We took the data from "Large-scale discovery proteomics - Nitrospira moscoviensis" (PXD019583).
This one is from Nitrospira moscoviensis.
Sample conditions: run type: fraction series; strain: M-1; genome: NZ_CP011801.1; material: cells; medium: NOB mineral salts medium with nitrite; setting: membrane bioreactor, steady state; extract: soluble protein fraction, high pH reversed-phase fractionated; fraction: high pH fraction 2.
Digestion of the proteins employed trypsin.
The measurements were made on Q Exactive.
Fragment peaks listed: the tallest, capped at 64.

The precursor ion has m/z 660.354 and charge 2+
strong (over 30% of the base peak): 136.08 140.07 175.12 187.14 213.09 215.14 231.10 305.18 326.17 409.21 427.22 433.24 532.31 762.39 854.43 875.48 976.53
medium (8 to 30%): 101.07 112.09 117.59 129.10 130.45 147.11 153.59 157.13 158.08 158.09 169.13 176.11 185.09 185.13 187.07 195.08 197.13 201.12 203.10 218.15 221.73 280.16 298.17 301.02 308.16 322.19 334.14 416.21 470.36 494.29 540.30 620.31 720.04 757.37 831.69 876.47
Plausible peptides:
* ETLTLTEVQSAK: 99%
Molecular formula: C56H98N14O22
Calculated mass: 1318.6980 Da
Bond coverage: 9 of 11
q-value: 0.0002
Taxon: Nitrospira moscoviensis
Order taken from the database: E1-T2, T6-E7
What each peak is: 101.07: imm(Q), 129.10: y1-H2O, 147.11: y1, 187.14: int(TL-CO), 197.13: int(TL-H2O), 201.12: y2-NH3, 203.10: a2, 213.09: b2-H2O, 215.14: int(TL), 218.15: y2, 231.10: b2, 305.18: y3, 326.17: b3-H2O, 416.21: y4-NH3, 427.22: b4-H2O, 433.24: y4, 532.31: y5, 540.30: b5-H2O, 762.39: y7, 875.48: y8, 976.53: y9